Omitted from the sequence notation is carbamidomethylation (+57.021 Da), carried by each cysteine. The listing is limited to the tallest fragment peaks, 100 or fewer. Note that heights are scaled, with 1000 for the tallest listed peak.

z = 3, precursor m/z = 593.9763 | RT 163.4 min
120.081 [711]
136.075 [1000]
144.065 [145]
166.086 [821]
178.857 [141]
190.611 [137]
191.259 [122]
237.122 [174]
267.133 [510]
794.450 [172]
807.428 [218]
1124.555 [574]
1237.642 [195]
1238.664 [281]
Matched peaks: y1 +F = 166.086, y2 +T = 267.133, b10 = 1124.555, b11 +L = 1237.642, imm(F) = 120.081, imm(Y) = 136.075
Sequences that fit:
- DTTILHLSENLLYTF 0.90
Mods: none | Calculated mass: 1778.9091 Da | Cleavages seen: 4 of 14 | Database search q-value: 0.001 | Taxon: Homo sapiens | Observed mass: 1778.907 Da | Cleavage: one end was not made by the enzyme | Stretches of unproven order: D1-N10, L12-Y13

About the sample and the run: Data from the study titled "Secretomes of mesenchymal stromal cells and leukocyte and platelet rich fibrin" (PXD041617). Organism(s): Homo sapiens. Proteolytic enzyme: trypsin. Recorded with HCD fragmentation (instrument: LTQ Orbitrap Elite).